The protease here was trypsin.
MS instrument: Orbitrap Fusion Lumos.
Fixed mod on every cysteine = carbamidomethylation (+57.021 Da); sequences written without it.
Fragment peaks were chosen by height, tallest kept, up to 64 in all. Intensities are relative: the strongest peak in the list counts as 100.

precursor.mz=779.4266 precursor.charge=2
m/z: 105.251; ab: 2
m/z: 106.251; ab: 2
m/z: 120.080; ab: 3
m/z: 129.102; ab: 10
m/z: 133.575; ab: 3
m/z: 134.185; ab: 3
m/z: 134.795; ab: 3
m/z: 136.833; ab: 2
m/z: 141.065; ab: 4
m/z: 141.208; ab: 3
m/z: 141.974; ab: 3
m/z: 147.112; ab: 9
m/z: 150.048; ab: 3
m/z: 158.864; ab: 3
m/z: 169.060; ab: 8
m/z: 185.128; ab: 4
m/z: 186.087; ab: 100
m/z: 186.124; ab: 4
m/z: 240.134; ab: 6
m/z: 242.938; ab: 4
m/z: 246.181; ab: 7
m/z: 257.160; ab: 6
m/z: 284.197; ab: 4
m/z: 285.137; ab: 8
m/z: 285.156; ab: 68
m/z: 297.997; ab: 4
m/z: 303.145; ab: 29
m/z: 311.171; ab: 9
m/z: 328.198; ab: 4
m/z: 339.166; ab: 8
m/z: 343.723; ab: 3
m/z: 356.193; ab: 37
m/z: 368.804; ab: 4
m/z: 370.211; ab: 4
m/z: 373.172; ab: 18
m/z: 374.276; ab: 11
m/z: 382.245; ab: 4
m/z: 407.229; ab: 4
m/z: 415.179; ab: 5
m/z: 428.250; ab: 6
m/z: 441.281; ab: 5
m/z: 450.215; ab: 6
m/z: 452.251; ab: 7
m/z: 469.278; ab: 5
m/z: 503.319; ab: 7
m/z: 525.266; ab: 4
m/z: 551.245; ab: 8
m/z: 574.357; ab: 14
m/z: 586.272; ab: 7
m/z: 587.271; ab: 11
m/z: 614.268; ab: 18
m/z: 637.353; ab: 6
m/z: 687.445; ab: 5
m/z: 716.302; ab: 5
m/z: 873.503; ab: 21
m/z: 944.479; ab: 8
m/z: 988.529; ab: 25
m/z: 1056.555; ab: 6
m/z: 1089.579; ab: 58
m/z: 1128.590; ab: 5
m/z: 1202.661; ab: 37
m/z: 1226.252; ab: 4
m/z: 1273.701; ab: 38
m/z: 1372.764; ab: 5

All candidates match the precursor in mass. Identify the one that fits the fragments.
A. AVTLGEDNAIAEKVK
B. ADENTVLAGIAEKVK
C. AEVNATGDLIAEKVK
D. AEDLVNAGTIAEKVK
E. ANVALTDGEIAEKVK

E, namely ANVALTDGEIAEKVK.

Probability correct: 99%
Ion assignments:
m/z 129.102: y1-H2O
m/z 147.112: y1
m/z 169.060: b2-NH3
m/z 185.128: internal AL
m/z 186.087: b2
m/z 246.181: y2
m/z 257.160: a3
m/z 284.197: internal VAL
m/z 285.156: b3
m/z 328.198: a4
m/z 339.166: b4-NH3
m/z 356.193: b4
m/z 374.276: y3
m/z 415.179: internal DGEI
m/z 428.250: y8-H2O++
m/z 441.281: a5
m/z 452.251: b5-NH3
m/z 469.278: b5
m/z 503.319: y4
m/z 574.357: y5
m/z 637.353: y12++
m/z 687.445: y6
m/z 873.503: y8
m/z 988.529: y9
m/z 1089.579: y10
m/z 1202.661: y11
m/z 1273.701: y12
m/z 1372.764: y13